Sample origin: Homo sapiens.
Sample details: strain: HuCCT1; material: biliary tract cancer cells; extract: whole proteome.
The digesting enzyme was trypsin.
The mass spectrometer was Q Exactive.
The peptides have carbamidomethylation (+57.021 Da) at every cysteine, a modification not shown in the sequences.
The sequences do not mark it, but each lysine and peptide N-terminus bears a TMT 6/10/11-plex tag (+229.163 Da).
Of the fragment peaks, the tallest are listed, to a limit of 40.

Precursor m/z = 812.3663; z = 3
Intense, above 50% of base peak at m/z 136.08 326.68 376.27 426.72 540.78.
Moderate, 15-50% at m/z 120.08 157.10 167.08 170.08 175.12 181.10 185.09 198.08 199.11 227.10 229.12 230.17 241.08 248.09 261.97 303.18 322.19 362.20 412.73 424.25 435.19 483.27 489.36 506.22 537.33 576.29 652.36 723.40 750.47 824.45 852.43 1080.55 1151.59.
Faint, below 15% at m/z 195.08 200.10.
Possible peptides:
* GHLDAELDAYMAQTDPETND | 90%
PTMs: only the fixed ones; Elemental formula: C99[13C]4H156N25[15N]O40S; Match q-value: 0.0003
Ions assigned: b8(2+) at 540.78 | b4(2+) at 326.68 | b6(2+) at 426.72 | Imm-Y at 136.08 | tag ion at 230.17 | b4 at 652.36 | b5(2+) at 362.20 | b2 at 424.25 | b6 at 852.43 | internal-PE-CO at 199.11 | internal-PE at 227.10 | b9(2+) at 576.29 | internal-LD at 229.12 | b8 at 1080.55 | b3 at 537.33 | b5 at 723.40 | b9 at 1151.59 | a6 at 824.45 | b7(2+) at 483.27 | y2 at 248.09 | internal-AQ at 200.10